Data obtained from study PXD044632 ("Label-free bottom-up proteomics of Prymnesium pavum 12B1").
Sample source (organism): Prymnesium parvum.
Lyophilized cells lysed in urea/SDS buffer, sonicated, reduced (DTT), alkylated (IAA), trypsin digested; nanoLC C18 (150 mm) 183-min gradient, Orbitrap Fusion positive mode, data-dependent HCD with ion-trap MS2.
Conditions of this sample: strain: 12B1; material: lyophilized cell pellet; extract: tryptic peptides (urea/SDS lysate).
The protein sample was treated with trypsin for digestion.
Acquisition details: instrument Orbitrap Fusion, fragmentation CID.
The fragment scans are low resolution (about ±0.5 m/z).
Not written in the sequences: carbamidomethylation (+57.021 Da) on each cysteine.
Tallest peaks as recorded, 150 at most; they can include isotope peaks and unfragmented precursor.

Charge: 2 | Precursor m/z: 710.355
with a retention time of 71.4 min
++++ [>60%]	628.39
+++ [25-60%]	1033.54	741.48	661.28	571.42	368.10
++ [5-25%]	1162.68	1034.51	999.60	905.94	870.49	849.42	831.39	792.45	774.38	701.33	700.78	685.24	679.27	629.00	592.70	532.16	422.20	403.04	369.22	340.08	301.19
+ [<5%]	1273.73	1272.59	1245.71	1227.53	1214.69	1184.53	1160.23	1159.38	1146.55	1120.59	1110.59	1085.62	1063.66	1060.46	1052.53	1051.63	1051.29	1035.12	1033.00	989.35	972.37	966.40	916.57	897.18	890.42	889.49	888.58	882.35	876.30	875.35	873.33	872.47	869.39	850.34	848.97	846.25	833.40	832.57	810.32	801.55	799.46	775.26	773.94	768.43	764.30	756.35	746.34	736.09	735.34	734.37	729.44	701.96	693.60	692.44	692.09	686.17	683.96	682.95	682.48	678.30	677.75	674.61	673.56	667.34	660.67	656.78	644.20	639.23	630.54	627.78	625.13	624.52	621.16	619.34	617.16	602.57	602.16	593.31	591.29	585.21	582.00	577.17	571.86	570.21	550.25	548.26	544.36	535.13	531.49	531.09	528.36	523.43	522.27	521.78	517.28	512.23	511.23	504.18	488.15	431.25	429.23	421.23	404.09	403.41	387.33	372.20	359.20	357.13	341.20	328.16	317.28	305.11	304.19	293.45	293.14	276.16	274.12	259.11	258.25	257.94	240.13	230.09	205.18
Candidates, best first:
1) EQYEEIGPSIVR, very high
Molecular formula: C62H98N16O22
Theoretical neutral mass: 1418.7042 Da
Share of listed intensity explained: 55%
Bonds covered: 9 of 11
Source protein: Actin-related protein 3 (AB1Y20_006633, A0AB34IYB2)
Organism: Prymnesium parvum
Residues whose order the peaks leave open: E1-Q2, P8-S9
Peak annotations: 274.12 y2 +VR, 387.33 y3 +I, 571.42 y5 +PS, 628.39 y6 +G, 741.48 y7 +I, 870.49 y8 +E, 999.60 y9 +E, 1162.68 y10 +Y, 582.00 y10^2, 679.27 b5, 792.45 b6 +I, 849.42 b7 +G, 1033.54 b9 +PS, 1146.55 b10 +I, 1245.71 b11 +V, 240.13 b2-H2O, 532.16 b4-H2O, 661.28 b5-H2O, 774.38 b6-H2O, 831.39 b7-H2O, 701.33 precursor-H2O^2, 775.26 b6-H2O+i, 832.57 b7-H2O+i, 850.34 b7+i, 1034.51 b9+i